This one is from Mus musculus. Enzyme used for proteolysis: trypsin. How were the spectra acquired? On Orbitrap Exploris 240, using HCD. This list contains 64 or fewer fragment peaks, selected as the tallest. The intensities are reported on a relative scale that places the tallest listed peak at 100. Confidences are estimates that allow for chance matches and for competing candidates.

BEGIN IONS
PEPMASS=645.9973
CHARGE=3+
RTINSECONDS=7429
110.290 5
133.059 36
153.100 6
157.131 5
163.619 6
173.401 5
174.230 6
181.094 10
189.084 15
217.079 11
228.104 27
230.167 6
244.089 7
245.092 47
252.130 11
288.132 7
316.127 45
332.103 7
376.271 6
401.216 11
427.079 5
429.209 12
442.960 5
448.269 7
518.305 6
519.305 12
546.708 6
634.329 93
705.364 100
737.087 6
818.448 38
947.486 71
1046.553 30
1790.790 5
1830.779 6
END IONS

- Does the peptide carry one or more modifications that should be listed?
  Yes, the peptide carries a TMT 6/10/11-plex tag on the N-terminus and oxidation on M11.

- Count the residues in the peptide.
  16 amino acid residues.

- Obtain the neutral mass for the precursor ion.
  Take the m/z, subtract 1.00728, multiply what remains by 3, and you get 1934.970 Da.

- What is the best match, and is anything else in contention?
  [+229.1629]-AFADALEVIPM[+15.9949]ALSEN (0.85)

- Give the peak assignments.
  y1 133.059
internal SE-CO 189.084
internal SE 217.079
tag ion 230.167
y2-H2O 244.089
internal PM[+15.9949] 245.092
internal PM[+15.9949]A 316.127
y3-NH3 332.103
internal IPM[+15.9949]A 429.209
b2 448.269
b3 519.305
b4 634.329
b5 705.364
b6 818.448
b7 947.486
b8 1046.553

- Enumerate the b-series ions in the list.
  b2, b3, b4, b5, b6, b7 and b8.

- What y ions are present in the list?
  y1.